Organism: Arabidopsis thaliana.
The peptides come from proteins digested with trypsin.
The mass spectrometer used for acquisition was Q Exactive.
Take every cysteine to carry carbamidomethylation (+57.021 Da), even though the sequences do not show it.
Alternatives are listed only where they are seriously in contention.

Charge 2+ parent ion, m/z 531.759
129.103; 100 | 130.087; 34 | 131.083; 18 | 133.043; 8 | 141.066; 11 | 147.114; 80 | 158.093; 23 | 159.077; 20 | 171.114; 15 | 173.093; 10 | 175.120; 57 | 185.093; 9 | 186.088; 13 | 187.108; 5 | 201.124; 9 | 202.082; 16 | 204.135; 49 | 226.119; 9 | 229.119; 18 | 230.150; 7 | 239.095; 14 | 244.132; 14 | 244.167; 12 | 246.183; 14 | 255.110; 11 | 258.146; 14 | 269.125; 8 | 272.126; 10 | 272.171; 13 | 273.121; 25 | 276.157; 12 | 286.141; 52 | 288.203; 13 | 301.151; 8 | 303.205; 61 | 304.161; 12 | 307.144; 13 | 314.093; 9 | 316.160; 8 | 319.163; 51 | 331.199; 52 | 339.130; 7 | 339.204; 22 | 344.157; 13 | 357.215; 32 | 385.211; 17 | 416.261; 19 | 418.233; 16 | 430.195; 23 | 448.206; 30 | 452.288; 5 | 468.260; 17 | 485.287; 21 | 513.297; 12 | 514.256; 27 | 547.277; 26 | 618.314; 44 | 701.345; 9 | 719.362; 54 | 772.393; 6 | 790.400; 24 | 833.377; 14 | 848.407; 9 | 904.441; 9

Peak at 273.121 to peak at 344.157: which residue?
It works out to 71.036, which fits alanine (A) (residue mass 71.037).

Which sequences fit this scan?
ASNATAVEN(deam)GK
Est. probability: 0.98

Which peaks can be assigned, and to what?
129.103: y1-H2O | 130.087: y1-NH3 | 131.083: a2 | 141.066: b2-H2O | 147.114: y1 | 159.077: b2 | 187.108: y2-NH3 | 204.135: y2 | 226.119: internal ATA-H2O | 244.132: internal ATA | 255.110: b3-H2O | 273.121: b3 | 301.151: y6-NH3^2+ | 319.163: y3 | 344.157: b4 | 430.195: y4-H2O | 448.206: y4 | 547.277: y5 | 618.314: y6 | 701.345: y7-H2O | 719.362: y7 | 772.393: y8-H2O | 790.400: y8 | 904.441: y9

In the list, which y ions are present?
y1, y2, y3, y4, y5, y6, y7, y8 and y9.